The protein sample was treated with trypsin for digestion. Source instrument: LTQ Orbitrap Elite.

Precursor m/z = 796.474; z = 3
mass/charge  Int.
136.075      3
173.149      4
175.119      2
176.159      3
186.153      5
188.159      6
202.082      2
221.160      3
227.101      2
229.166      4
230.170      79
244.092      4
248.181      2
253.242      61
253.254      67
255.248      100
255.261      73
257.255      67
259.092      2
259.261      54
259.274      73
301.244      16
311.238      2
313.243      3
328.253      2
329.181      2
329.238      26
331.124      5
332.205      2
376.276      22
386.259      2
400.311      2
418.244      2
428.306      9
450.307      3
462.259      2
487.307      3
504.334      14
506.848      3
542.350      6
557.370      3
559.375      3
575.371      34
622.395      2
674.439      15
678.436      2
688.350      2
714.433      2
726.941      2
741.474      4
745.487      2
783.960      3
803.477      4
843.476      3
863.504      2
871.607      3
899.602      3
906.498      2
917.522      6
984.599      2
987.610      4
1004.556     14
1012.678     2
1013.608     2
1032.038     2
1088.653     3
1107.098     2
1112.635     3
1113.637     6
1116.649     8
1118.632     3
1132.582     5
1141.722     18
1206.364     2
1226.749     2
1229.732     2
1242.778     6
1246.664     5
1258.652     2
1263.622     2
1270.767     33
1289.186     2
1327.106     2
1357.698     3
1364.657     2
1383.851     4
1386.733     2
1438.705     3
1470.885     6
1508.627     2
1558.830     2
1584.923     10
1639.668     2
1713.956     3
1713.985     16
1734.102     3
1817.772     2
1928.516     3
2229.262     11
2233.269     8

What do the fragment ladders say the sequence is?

Taking the precursor at m/z 796.474 with its charge of 3+, we get a neutral mass of 2386.400 Da.

From a start of water plus a proton (19.018), the y ions read from the C-terminal end:
y1 376.276: +357.258 = K(+229.16)
y2 504.334: +128.058 = Q
y3 575.371: +71.037 = A
y4 674.439: +99.068 = V
y5 803.477: +129.038 = E
y6 917.522: +114.045 = N
y7 1004.556: +87.034 = S
y9 1246.664: +242.108 = perhaps E + L/I, or N + Q (order unknown)
Remaining mass between the last y ion and MH+: 1140.74 = a gap of unknown composition

Starting from a proton (1.007), the b series reads from the N-terminus:
b1 329.238: +328.231 = V with the terminal +229.16
b2 428.306: +99.068 = V
b3 542.350: +114.044 = N
b4 899.602: +357.252 = K(+229.16)
b5 1012.678: +113.076 = L/I
b6 1141.722: +129.044 = E
b7 1270.767: +129.045 = E
b8 1383.851: +113.084 = L/I
b9 1470.885: +87.034 = S
b10 1584.923: +114.038 = N
b11 1713.985: +129.062 = E

It matches [TMT6plex]-VVNK[TMT6plex]LEEISNEVAQK[TMT6plex], which is 2386.404 Da by calculation. Telling L from I takes more than these masses.

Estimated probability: 99%
Fragment matches: 230.170 whole tag, 301.244 a1, 329.238 b1, 331.124 internal-SNE, 376.276 y1, 400.311 a2, 428.306 b2, 450.307 b4^2+, 487.307 y2-NH3, 504.334 y2, 506.848 b5^2+, 542.350 b3, 575.371 y3, 674.439 y4, 714.433 internal-NK[TMT6plex]LE, 726.941 b9-H2O^2+, 783.960 b10-H2O^2+, 803.477 y5, 871.607 a4, 899.602 b4, 917.522 y6, 1004.556 y7, 1012.678 b5, 1141.722 b6, 1242.778 a7, 1246.664 y9, 1270.767 b7, 1357.698 y10-H2O, 1383.851 b8, 1470.885 b9, 1584.923 b10, 1713.985 b11